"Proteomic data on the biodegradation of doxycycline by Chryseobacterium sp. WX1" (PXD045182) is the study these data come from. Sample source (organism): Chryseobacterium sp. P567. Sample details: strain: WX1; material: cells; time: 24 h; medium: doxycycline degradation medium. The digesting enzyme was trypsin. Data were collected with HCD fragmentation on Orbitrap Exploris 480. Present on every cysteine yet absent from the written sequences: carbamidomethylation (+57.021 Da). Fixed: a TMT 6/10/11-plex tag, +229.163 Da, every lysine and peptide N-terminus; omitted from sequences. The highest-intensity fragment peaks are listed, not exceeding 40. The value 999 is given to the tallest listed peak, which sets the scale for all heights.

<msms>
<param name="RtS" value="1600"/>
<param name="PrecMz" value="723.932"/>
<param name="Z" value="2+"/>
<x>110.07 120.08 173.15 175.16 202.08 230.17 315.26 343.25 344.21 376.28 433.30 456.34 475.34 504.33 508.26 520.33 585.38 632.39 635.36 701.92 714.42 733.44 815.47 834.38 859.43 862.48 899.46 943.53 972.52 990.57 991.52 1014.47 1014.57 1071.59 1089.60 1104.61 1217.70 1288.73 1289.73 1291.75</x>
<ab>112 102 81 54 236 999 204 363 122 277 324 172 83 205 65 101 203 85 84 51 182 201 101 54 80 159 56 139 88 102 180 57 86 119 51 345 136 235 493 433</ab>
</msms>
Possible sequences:
  ILEETQAGK (prob. 0.99)
Explained intensity: 60%
Bond coverage: 8 of 8
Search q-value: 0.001
Stretches of unproven order: none
Fragment annotation: 230.17 whole tag; 343.25 b1; 1104.61 y8; 433.30 y2; 376.28 y1; 504.33 y3; 315.26 a1; 585.38 b3; 733.44 y5; 714.42 b4; 991.52 y7; 456.34 b2; 862.48 y6; 943.53 b6; 1071.59 b8; 815.47 b5; 1014.57 b7; 632.39 y4